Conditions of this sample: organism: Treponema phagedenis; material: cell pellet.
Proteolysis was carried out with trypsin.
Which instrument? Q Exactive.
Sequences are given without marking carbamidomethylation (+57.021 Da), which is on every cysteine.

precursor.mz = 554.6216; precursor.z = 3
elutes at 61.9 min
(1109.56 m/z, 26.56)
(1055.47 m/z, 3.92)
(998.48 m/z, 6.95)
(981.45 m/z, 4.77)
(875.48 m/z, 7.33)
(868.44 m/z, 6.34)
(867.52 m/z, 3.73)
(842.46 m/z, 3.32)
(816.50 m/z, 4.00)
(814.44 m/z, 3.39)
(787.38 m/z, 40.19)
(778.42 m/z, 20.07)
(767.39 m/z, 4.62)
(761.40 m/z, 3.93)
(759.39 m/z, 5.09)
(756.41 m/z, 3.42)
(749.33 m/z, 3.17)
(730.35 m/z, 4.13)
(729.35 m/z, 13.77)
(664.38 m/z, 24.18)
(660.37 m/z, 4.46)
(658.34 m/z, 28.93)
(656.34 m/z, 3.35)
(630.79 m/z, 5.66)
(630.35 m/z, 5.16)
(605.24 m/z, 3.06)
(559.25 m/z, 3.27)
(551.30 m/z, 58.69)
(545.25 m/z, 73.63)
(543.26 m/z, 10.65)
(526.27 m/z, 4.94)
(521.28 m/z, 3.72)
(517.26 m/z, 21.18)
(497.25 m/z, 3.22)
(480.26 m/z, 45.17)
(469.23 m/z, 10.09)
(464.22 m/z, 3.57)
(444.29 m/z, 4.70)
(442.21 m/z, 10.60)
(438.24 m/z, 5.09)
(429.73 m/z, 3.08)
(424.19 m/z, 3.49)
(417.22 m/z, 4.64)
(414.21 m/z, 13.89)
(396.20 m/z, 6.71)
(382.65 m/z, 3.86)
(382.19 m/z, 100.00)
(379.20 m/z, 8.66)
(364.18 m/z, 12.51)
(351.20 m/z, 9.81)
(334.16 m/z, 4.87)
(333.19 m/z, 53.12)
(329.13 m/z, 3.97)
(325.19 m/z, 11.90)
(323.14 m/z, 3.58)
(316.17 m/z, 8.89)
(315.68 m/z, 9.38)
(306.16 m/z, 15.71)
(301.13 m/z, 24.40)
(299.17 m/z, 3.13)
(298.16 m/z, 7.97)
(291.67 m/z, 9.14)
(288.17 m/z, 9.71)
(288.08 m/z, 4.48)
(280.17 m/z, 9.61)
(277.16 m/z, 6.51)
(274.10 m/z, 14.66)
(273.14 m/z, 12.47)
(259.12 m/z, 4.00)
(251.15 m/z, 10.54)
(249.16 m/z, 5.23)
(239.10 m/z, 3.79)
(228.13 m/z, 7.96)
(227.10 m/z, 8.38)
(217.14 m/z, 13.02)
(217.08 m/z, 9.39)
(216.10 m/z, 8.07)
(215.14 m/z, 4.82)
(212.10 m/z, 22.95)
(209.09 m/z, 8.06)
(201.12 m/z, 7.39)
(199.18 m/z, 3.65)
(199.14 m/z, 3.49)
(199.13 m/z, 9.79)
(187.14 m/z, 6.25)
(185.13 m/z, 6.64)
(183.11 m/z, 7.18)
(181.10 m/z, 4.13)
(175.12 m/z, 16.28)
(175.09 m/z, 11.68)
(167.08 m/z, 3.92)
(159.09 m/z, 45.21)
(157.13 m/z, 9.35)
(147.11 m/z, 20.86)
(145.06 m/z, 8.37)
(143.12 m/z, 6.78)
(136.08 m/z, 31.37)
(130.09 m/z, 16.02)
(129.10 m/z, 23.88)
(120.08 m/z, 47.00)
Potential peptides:
1. MIHYIEPNLAFWK, probability 99%
Modifications: none | Mass error: -0.4 ppm | Bonds covered: 10 of 12 | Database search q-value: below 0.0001 | Protein match: DUF3160 domain-containing protein (TPHV1_20010, A0A0B7GSM1) | Residues whose order the peaks leave open: M1-H3
What each peak is:
- immonium F, 120.08
- y1-H2O, 129.10
- y1-NH3, 130.09
- immonium Y, 136.08
- y1, 147.11
- internal LA-CO, 157.13
- immonium W, 159.09
- internal LA, 185.13
- internal EP-H2O, 209.09
- internal PN, 212.10
- a2, 217.14
- internal EP, 227.10
- internal NL, 228.13
- internal YI-CO, 249.16
- internal IH, 251.15
- internal HY-CO, 273.14
- internal YI, 277.16
- internal NLA, 299.17
- internal HY, 301.13
- internal FW-CO, 306.16
- y2-NH3, 316.17
- internal PNL, 325.19
- y2, 333.19
- internal FW, 334.16
- b3-H2O, 364.18
- b3, 382.19
- internal IHY, 414.21
- y7-NH3^2, 429.73
- y7^2, 438.24
- y3, 480.26
- a4, 517.26
- internal HYIE, 543.26
- b4, 545.25
- y4, 551.30
- a5, 630.35
- b5, 658.34
- y5, 664.38
- a6, 759.39
- y6-NH3, 761.40
- y6, 778.42
- b6, 787.38
- y7, 875.48
- b8-NH3, 981.45
- b8, 998.48